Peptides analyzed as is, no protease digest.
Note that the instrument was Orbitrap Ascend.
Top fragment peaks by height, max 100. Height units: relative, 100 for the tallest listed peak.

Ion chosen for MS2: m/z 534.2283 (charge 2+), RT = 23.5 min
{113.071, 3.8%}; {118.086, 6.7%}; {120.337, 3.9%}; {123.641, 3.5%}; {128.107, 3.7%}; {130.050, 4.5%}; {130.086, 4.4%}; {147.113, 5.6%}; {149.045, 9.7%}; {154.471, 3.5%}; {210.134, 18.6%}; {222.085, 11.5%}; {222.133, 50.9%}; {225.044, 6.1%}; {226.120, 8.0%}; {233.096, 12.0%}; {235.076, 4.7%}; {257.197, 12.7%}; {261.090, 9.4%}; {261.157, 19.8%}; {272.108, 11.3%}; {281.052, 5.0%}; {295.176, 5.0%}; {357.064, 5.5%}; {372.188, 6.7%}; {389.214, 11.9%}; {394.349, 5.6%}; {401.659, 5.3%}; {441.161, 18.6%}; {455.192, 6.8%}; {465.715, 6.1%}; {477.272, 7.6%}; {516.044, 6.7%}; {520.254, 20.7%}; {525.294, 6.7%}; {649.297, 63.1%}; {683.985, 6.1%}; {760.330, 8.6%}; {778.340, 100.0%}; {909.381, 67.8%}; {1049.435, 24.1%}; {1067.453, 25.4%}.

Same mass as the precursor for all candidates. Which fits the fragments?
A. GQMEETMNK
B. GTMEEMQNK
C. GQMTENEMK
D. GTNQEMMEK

Option B: GTMEEMQNK. Matched fragment ions of the b and y series: 2 for A, 8 for B, 1 for C and 3 for D.

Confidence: 99%
Matched peaks: 130.086: y1-NH3+, 147.113: y1+, 233.096: internal TM, 261.090: internal ME, 261.157: y2+, 272.108: b3-H2O+, 372.188: y3-NH3+, 389.214: y3+, 455.192: y7++, 520.254: y4+, 649.297: y5+, 760.330: y6-H2O+, 778.340: y6+, 909.381: y7+, 1067.453: p+